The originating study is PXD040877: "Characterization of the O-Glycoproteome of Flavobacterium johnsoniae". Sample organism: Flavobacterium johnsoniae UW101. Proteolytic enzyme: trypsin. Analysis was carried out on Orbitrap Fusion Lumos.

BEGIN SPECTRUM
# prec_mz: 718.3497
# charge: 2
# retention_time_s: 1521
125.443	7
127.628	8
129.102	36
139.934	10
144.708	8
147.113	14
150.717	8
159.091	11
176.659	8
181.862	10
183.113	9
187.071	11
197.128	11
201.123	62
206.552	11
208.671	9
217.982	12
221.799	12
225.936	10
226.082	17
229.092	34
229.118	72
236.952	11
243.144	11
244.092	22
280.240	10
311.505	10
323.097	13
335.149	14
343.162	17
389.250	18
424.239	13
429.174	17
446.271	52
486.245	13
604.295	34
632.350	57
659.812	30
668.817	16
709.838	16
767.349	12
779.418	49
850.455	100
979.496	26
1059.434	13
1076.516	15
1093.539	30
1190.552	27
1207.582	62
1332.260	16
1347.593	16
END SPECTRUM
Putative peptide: VENNEAFWGNKK, near certain, 99%
Modified residues: none; Monoisotopic mass: 1434.6892 Da; Mass error: -3.0 ppm; Matched intensity: 76%; Cleavages seen: 10 of 11; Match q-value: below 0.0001; From protein: Candidate beta-glycosyltransferase Glycosyltransferase family 2 (Fjoh_0221, A5FNG7); Neutral mass: 1434.685 Da; Residues whose order the peaks leave open: N10-K11
Fragment ions: 147.113 (y1), 389.250 (y3), 446.271 (y4), 632.350 (y5), 779.418 (y6), 850.455 (y7), 979.496 (y8), 1093.539 (y9), 1207.582 (y10), 604.295 (y10^2+), 668.817 (y11^2+), 229.118 (b2), 343.162 (b3), 129.102 (y1-18), 1076.516 (y9-17), 1190.552 (y10-17), 659.812 (y11-18^2+), 201.123 (a2), 709.838 (precursor-17^2+), 226.082 (internal EN-18), 229.092 (internal NN), 243.144 (internal NK), 244.092 (internal EN), 429.174 (internal NNEA), 486.245 (internal WGNK), 159.091 (imm W)